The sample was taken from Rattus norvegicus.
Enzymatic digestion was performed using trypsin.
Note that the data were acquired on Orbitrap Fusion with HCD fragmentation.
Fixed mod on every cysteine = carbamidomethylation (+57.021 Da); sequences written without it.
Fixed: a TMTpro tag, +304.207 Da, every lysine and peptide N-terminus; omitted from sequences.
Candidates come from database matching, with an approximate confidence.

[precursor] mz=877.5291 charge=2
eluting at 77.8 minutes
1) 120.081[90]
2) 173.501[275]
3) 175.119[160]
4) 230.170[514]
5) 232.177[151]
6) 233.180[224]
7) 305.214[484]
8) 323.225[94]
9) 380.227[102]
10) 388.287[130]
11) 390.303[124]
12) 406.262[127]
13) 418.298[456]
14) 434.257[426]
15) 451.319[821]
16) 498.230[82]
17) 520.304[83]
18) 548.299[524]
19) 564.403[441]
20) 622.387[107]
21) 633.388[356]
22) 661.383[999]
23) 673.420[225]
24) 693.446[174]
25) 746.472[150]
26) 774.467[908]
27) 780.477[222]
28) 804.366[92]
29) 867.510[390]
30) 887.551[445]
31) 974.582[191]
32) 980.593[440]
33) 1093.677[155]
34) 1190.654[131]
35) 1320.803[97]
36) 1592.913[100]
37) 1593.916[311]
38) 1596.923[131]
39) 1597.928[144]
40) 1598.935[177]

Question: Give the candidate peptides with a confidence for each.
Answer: {"ENLILSSELK": "near certain, 99%"}

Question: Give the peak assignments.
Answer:
- 305.214: whole tag
- 406.262: a1
- 434.257: b1
- 451.319: y1
- 520.304: a2
- 548.299: b2
- 564.403: y2
- 633.388: a3
- 661.383: b3
- 693.446: y3
- 746.472: a4
- 774.467: b4
- 780.477: y4
- 867.510: y5
- 887.551: b5
- 974.582: b6
- 980.593: y6
- 1093.677: y7
- 1190.654: b8
- 1320.803: y9

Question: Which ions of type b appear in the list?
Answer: b1, b2, b3, b4, b5, b6 and b8.

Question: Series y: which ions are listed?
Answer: y1, y2, y3, y4, y5, y6, y7 and y9.

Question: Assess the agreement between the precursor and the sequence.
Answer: The mass error is -2.6 ppm, as the calculated m/z is 877.5314.